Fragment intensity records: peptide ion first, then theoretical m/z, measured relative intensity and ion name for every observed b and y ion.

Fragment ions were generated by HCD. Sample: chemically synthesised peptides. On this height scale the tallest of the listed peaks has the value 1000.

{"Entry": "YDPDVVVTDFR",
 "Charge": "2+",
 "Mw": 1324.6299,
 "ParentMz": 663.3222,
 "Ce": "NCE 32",
 "mass": [175.119, 279.098, 322.187, 437.214, 491.177, 524.277, 538.262, 590.246, 637.330, 689.314, 736.399, 835.467, 950.494, 1047.547, 1162.574],
 "relInt": [60, 220, 960, 70, 40, 580, 350, 120, 850, 40, 1000, 440, 350, 470, 40],
 "annotation": ["y1", "b2", "y2", "y3", "b4", "y9++", "y4", "b5", "y5", "b6", "y6", "y7", "y8", "y9", "y10"]}

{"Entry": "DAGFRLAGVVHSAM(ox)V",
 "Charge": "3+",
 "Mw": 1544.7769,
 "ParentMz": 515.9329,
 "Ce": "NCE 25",
 "mass": [118.086, 187.071, 244.093, 265.122, 330.677, 366.195, 394.706, 423.191, 444.240, 547.262, 560.250, 562.304, 578.319, 605.820, 641.339, 651.853, 659.318, 660.346, 680.364, 714.856, 731.383, 788.405, 815.408, 887.473, 986.542],
 "relInt": [140, 280, 40, 40, 20, 30, 10, 10, 20, 10, 30, 40, 40, 30, 220, 80, 50, 40, 1000, 730, 20, 50, 60, 30, 10],
 "annotation": ["y1", "b2", "b3", "y2", "b6++", "b7++", "b8++", "y4", "b9++", "b5", "y5", "b11++", "y11++", "b12++", "b13++", "y12++", "y6", "b6", "y13++", "b14++", "b7", "b8", "y8", "b9", "b10"]}

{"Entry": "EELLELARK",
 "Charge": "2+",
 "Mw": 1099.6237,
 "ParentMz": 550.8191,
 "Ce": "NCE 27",
 "mass": [147.113, 259.092, 303.214, 308.692, 365.235, 372.177, 374.251, 421.777, 485.261, 486.298, 487.335, 614.303, 616.378, 727.387, 729.462, 842.546, 954.525, 971.588],
 "relInt": [70, 620, 80, 20, 150, 420, 220, 570, 80, 180, 500, 60, 1000, 10, 640, 390, 60, 20],
 "annotation": ["y1", "b2", "y2", "y5++", "y6++", "b3", "y3", "y7++", "b4", "y8++", "y4", "b5", "y5", "b6", "y6", "y7", "b8", "y8"]}

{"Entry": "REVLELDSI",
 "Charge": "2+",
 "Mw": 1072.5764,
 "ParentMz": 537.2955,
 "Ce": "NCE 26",
 "mass": [132.102, 219.134, 286.151, 314.177, 334.161, 370.719, 385.219, 428.232, 447.245, 471.748, 498.303, 576.288, 627.346, 740.430, 855.457, 942.489],
 "relInt": [300, 580, 20, 20, 60, 60, 90, 70, 30, 100, 230, 20, 690, 490, 1000, 530],
 "annotation": ["y1", "y2", "b2", "b5++", "y3", "b6++", "b3", "b7++", "y4", "b8++", "b4", "y5", "b5", "b6", "b7", "b8"]}

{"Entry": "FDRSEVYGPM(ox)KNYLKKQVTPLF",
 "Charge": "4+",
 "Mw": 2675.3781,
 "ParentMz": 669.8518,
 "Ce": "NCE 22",
 "mass": [166.086, 376.223, 767.728, 837.774],
 "relInt": [750, 250, 500, 1000],
 "annotation": ["y1", "y3", "b19+++", "b21+++"]}

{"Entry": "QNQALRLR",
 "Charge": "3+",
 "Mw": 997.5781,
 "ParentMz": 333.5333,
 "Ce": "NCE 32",
 "mass": [175.119, 222.656, 243.109, 279.198, 288.203, 314.716, 378.746, 435.767, 444.304],
 "relInt": [1000, 200, 60, 820, 430, 310, 230, 160, 70],
 "annotation": ["y1", "y3++", "b2", "y4++", "y2", "y5++", "y6++", "y7++", "y3"]}